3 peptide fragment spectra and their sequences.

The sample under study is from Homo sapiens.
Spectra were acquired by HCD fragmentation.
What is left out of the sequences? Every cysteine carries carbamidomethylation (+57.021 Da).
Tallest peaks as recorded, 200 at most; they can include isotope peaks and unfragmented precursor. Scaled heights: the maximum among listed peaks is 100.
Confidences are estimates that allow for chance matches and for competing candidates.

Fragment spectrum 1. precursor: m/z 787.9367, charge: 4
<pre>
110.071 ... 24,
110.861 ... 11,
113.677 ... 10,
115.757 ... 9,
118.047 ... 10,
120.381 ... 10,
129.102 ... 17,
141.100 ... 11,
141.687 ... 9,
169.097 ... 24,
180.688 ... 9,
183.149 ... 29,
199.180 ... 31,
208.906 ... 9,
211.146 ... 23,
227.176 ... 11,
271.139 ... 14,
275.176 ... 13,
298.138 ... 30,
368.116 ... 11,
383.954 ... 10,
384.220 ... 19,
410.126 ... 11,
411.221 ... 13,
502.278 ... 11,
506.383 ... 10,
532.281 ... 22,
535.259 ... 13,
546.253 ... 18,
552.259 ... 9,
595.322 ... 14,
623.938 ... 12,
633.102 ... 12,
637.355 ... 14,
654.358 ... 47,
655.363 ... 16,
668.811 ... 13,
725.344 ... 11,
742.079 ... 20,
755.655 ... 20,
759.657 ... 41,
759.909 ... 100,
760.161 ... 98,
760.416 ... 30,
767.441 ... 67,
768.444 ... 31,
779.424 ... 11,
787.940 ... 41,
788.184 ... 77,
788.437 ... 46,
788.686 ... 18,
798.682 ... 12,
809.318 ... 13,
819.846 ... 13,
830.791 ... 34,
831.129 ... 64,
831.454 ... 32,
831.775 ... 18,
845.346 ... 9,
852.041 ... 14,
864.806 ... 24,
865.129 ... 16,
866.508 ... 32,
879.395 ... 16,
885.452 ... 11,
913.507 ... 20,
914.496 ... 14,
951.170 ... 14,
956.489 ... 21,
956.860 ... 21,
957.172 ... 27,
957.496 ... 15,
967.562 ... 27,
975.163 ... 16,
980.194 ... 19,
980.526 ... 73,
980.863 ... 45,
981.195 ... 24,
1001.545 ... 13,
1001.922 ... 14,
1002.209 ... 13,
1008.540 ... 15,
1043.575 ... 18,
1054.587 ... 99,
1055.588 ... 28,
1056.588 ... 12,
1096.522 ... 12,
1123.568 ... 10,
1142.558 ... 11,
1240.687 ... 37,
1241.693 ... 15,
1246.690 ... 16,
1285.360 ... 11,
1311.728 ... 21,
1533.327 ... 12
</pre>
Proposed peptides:
1. LPAEFTPAVHASLDKFLASVSTVLTSKYR (0.90)
Chemical formula: C145H230N36O42; Monoisotopic mass: 3147.6968 Da; Matched intensity: 47%; Backbone bonds with an ion: 12 of 28; Residues whose order the peaks leave open: A3-E4, F5-T6, P7-H10, A11-L17, S19-V20, T25-R29
Assignments: 654.358 (y(5)+); 767.441 (y(6)+ +L); 384.220 (y(6)++); 866.508 (y(7)+ +V); 967.562 (y(8)+ +T); 1054.587 (y(9)+ +S); 1240.687 (y(11)+ +SV); 1311.728 (y(12)+ +A); 1043.575 (y(19)++); 830.791 (y(23)+++); 913.507 (y(25)+++ +FT); 980.194 (y(27)+++ +AE); 759.657 (y(28)++++ +P); 211.146 (b(2)+ +LP); 411.221 (b(4)+ +AE); 532.281 (b(10)++); 183.149 (a(2)+); 298.138 (internal PAE); 546.253 (internal PAEFT); 110.071 (immonium H); 655.363 (y(5)+ 13C); 759.909 (y(28)++++ 13C); 760.161 (y(28)++++ 13C2); 760.416 (y(28)++++ 13C3); 768.444 (y(6)+ 13C); 831.129 (y(23)+++ 13C); 1055.588 (y(9)+ 13C); 1056.588 (y(9)+ 13C2); 1241.693 (y(11)+ 13C)

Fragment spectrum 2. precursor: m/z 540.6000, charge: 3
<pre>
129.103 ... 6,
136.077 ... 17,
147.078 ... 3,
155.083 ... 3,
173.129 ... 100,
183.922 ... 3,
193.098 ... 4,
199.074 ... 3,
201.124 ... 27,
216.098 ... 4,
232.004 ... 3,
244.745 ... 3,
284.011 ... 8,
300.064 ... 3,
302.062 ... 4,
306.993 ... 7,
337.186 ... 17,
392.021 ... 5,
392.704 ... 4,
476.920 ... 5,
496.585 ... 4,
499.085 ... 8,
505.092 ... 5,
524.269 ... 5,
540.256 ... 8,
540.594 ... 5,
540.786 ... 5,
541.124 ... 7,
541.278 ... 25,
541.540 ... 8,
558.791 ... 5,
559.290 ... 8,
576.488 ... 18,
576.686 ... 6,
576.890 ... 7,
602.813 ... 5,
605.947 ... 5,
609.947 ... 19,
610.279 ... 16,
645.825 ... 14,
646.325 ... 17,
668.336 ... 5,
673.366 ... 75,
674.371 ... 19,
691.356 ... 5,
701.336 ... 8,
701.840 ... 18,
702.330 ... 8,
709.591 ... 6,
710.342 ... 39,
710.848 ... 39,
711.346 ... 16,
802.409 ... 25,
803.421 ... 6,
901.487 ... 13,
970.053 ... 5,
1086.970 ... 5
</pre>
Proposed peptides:
1. SLESSSQVEPGTDRK (0.90)
Chemical formula: C65H110N20O28; Monoisotopic mass: 1618.7798 Da; Matched intensity: 59%; Backbone bonds with an ion: 5 of 14; Residues whose order the peaks leave open: S1-L2, S6-V8, P10-K15
Assignments: 673.366 (y(6)+); 337.186 (y(6)++); 802.409 (y(7)+ +E); 558.791 (y(10)++ +SQV); 645.825 (y(12)++ +SS); 710.342 (y(13)++ +E); 201.124 (b(2)+ +SL); 129.103 (y(1)-H2O+); 559.290 (y(5)-NH3+); 392.704 (y(7)-H2O++); 701.336 (y(13)-H2O++); 173.129 (a(2)+); 155.083 (internal PG); 216.098 (internal SQ); 646.325 (y(12)++ 13C); 674.371 (y(6)+ 13C); 710.848 (y(13)++ 13C); 711.346 (y(13)++ 13C2)

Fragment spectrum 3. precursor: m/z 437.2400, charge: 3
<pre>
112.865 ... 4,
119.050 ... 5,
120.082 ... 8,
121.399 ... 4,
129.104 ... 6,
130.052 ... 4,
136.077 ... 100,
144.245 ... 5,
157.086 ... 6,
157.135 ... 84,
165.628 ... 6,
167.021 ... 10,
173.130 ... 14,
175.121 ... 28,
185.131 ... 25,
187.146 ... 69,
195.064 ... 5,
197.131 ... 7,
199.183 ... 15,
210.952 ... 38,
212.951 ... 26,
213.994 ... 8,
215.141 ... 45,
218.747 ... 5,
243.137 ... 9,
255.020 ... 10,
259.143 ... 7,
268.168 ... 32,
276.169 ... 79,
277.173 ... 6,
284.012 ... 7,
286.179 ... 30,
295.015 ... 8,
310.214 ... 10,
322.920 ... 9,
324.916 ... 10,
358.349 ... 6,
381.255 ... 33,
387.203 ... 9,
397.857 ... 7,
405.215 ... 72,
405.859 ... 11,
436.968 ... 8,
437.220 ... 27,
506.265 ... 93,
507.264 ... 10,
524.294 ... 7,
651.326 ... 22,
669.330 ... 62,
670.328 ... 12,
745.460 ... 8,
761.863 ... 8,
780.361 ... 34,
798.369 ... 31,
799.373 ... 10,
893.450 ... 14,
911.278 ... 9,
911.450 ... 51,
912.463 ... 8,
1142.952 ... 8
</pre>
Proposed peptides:
1. ALTLLEYTETR (0.99)
Chemical formula: C58H96N14O20; Monoisotopic mass: 1308.6925 Da; Matched intensity: 75%; Backbone bonds with an ion: 9 of 10; Residues whose order the peaks leave open: A1-L2
Assignments: 175.121 (y(1)+ +R); 276.169 (y(2)+ +T); 405.215 (y(3)+ +E); 506.265 (y(4)+ +T); 669.330 (y(5)+ +Y); 798.369 (y(6)+ +E); 911.450 (y(7)+ +L); 185.131 (b(2)+ +AL); 286.179 (b(3)+ +T); 259.143 (y(2)-NH3+); 387.203 (y(3)-H2O+); 651.326 (y(5)-H2O+); 780.361 (y(6)-H2O+); 893.450 (y(7)-H2O+); 268.168 (b(3)-H2O+); 381.255 (b(4)-H2O+); 157.135 (a(2)+); 187.146 (internal LT-CO); 197.131 (internal LT-H2O); 215.141 (internal LT); 243.137 (internal LE); 136.077 (immonium Y); 277.173 (y(2)+ 13C); 507.264 (y(4)+ 13C); 670.328 (y(5)+ 13C); 799.373 (y(6)+ 13C)